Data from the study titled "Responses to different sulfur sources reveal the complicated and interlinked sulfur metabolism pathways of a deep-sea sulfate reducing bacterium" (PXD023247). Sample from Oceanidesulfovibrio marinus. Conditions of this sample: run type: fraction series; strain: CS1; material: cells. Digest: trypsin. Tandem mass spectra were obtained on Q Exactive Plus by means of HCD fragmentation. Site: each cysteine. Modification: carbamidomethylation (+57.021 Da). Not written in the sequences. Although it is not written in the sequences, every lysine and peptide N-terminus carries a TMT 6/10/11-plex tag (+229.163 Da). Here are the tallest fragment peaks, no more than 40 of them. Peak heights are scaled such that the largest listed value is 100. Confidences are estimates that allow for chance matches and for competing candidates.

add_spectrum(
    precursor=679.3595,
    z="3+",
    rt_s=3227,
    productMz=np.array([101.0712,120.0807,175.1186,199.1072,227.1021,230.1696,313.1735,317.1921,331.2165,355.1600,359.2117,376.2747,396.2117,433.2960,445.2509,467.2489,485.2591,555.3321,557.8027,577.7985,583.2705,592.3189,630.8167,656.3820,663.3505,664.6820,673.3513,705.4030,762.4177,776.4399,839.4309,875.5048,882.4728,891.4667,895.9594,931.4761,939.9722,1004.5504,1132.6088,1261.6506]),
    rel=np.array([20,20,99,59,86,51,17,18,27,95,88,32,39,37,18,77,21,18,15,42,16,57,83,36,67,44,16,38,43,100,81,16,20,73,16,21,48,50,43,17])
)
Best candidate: EPVTPEQLDALFQAAR and a sodium ion in place of a proton (+21.982 Da), position not fixed by the fragments, probable
Protein: Nitroreductase domain-containing protein (DQK91_16410, A0A6P1ZDI9)
Position in protein: 24-39
Protein's organism: Oceanidesulfovibrio marinus
Peak identities:
175.1186 → y1
317.1921 → y3
445.2509 → y4
592.3189 → y5
705.4030 → y6
776.4399 → y7
891.4667 → y8
1004.5504 → y9
1132.6088 → y10
839.4309 → y15++
359.2117 → b1
555.3321 → b3
656.3820 → b4
557.8027 → y10-H2O++
331.2165 → a1
673.3513 → precursor-H2O+++
199.1072 → TP internal
101.0712 → immonium Q
120.0807 → immonium F
230.1696 → tag ion